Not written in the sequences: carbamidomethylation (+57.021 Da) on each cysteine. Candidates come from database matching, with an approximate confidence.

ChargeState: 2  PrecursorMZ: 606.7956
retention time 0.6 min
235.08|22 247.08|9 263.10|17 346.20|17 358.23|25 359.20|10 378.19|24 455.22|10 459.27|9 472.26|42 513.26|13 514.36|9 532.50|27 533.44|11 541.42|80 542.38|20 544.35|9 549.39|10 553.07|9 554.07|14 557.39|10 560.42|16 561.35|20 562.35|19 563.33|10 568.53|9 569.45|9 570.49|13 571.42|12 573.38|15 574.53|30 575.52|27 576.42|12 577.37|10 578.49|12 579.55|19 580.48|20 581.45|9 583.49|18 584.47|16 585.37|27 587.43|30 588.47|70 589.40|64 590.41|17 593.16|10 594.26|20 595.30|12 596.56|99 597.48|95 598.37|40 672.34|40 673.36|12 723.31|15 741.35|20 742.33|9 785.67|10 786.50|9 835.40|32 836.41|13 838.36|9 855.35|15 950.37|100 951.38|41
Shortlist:
- VYDYSINPNK | very strong
Mods: none
Formula: C55H81N13O18
Theoretical neutral mass: 1211.5823 Da
Intensity explained: 40%
Bond coverage: 7 of 9
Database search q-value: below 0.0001
Order taken from the database: P8-K10
Marked peaks: {"y3 +PNK": 358.23, "y4 +N": 472.26, "y5 +I": 585.37, "y6 +S": 672.34, "y7 +Y": 835.40, "y8 +D": 950.37, "y9^2+ +Y": 557.39, "b2 +VY": 263.10, "b3 +D": 378.19, "b4 +Y": 541.42, "b6 +SI": 741.35, "b7 +N": 855.35, "y4-NH3": 455.22, "b6-H2O": 723.31, "b7-NH3": 838.36, "a2": 235.08, "a4": 513.26, "b4 isotope": 542.38, "y6 isotope": 673.36, "b6 isotope": 742.33, "y7 isotope": 836.41, "y8 isotope": 951.38}

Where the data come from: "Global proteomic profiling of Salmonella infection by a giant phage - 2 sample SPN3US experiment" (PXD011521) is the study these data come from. Proteolysis: trypsin. Data acquired on LTQ Orbitrap Velos. MS2 resolution: low (0.5 m/z tolerance).